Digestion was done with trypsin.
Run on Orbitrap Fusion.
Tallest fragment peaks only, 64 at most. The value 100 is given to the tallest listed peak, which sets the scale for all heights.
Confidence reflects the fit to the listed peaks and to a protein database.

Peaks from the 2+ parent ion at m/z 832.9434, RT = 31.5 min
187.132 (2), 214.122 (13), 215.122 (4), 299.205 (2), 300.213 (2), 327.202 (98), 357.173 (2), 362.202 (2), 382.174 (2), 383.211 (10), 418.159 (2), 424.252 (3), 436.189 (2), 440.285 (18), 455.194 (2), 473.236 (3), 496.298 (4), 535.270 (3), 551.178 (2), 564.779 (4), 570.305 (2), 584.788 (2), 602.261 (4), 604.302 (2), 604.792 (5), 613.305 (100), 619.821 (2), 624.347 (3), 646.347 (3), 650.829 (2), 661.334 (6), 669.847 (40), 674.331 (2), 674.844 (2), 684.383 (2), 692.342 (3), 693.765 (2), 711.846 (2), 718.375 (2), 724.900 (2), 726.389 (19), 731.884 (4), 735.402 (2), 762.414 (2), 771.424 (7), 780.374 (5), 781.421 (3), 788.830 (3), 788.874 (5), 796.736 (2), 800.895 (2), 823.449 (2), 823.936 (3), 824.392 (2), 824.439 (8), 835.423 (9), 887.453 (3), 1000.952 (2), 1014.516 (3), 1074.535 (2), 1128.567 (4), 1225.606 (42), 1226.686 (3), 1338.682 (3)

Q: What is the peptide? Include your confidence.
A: NVILPNQDFQIAHR (confident, 99%)

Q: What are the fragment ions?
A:
299.21	a3
327.20	b3
383.21	y3
440.29	b4
496.30	y4
564.78	y9++
604.30	y10-H2O++
604.79	y10-NH3++
613.31	y10++
624.35	y5
661.33	y11-NH3++
669.85	y11++
726.39	y12++
762.41	b7-NH3
771.42	y6
823.94	precursor-H2O++
824.44	precursor-NH3++
1014.52	y8
1128.57	y9
1225.61	y10
1338.68	y11

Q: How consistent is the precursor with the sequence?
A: Compared with the calculated m/z (832.9470), the error amounts to -4.3 ppm.